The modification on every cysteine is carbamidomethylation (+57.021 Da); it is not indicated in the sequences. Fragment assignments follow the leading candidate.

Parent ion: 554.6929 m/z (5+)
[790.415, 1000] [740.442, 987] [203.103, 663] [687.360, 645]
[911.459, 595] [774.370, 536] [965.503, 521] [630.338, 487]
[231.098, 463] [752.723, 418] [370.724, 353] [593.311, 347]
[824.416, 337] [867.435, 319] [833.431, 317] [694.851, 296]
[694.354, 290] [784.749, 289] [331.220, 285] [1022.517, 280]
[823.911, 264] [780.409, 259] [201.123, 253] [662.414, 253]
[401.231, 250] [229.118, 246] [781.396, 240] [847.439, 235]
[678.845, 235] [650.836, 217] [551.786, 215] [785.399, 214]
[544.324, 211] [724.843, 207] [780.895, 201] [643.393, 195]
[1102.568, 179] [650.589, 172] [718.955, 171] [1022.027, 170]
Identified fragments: 331.220 y2, 401.231 y6²⁺, 630.338 y10²⁺, 687.360 y11²⁺, 780.409 y12²⁺, 823.911 y13²⁺, 1022.027 y17²⁺, 752.723 y19³⁺, 790.415 y20³⁺, 833.431 y21³⁺, 678.845 y11-NH3²⁺, 824.416 y13²⁺+i
Candidates, best first: {"AVTELGRPVAESWNSQKDILEDRR": "good, 90%"}
Mass error: +2.7 ppm; Measured neutral mass: 2768.428 Da; Order not shown by the fragments: A1-T3, G6-R7, P8-E11, S15-D18, I19-D22

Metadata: The sample comes from Homo sapiens. Recorded for this sample: material: extracellular vesicles from monocyte-derived macrophages. Acquired with HCD fragmentation.